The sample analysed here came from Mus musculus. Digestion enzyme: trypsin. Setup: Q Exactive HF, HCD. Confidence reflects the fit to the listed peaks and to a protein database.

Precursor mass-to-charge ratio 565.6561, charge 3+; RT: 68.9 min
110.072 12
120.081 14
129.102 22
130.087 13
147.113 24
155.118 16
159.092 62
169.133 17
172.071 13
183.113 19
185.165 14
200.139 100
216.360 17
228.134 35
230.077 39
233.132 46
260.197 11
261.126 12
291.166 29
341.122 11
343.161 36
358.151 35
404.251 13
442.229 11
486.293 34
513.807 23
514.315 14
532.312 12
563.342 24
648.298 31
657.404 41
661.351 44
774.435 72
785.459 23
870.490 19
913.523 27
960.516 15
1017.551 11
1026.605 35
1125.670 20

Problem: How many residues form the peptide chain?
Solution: 15 residues.

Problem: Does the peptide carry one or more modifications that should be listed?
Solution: Nope.

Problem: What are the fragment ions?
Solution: 129.102 -> y1-H2O | 130.087 -> y1-NH3 | 147.113 -> y1 | 200.139 -> a2 | 228.134 -> b2 | 230.077 -> internal DN | 291.166 -> y3 | 343.161 -> b3 | 404.251 -> y4 | 442.229 -> internal DNIV | 513.807 -> y9^2 | 563.342 -> y10^2 | 657.404 -> y6 | 785.459 -> y7 | 913.523 -> y8 | 1026.605 -> y9 | 1125.670 -> y10

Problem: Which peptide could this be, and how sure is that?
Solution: NLDNIVLQQPRIGSK
Certainty: near certain, 99%
Likely co-fragmented peptide: NGWLEQISGK/2 at m/z 566.29, with 172.071 -> b2 | 358.151 -> b3 | 532.312 -> y5 | 661.351 -> y6 | 774.435 -> y7 | 960.516 -> y8